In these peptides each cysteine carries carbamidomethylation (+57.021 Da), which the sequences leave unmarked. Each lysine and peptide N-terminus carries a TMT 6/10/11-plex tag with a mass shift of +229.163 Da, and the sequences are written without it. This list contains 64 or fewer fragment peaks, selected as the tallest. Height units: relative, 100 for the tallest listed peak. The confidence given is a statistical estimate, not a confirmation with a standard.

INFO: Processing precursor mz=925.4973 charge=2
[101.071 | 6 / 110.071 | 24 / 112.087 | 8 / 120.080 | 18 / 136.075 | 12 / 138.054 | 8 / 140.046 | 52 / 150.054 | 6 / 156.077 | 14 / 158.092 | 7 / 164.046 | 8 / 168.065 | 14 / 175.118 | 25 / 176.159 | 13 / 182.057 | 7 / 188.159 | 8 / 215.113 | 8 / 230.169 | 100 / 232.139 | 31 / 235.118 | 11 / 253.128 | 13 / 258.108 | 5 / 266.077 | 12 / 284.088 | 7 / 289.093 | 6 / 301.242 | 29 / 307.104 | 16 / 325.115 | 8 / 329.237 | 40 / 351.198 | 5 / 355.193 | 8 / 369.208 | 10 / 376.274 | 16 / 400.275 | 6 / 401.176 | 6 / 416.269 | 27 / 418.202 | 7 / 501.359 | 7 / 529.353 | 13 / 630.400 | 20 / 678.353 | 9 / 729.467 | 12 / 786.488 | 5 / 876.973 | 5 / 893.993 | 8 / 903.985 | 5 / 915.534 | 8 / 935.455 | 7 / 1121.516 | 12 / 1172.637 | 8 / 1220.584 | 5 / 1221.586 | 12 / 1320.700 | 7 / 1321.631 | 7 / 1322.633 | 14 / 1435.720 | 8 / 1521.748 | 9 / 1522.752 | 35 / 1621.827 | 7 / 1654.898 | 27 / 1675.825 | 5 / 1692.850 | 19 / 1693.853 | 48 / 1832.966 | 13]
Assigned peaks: 175.118: y1 | 232.139: y2 | 418.202: y4 | 678.353: y6 | 935.455: y8 | 1121.516: y10 | 1220.584: y11 | 1321.631: y12 | 1521.748: y14 | 329.237: b1 | 416.269: b2 | 529.353: b3 | 630.400: b4 | 729.467: b5 | 786.488: b6 | 915.534: b7 | 1172.637: b9 | 158.092: y1-17 | 215.113: y2-17 | 401.176: y4-17 | 301.242: a1 | 501.359: a3 | 101.071: Q immonium | 112.087: R-17 immonium | 120.080: F immonium | 230.169: whole tag
Peptide call: VSLTVGEQEFIGEGR (0.99)
PTMs: only the fixed ones; Formula: C78[13C]4H133N20[15N]O27; Monoisotopic mass: 1848.9784 Da; Bonds covered: 11 of 14; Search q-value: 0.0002; Organism: Nematostella vectensis

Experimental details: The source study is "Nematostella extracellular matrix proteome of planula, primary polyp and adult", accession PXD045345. Sample species: Nematostella vectensis. The sample: material: decellularized mesoglea (extracellular matrix). The peptides come from proteins digested with trypsin. Acquisition was done on Q Exactive.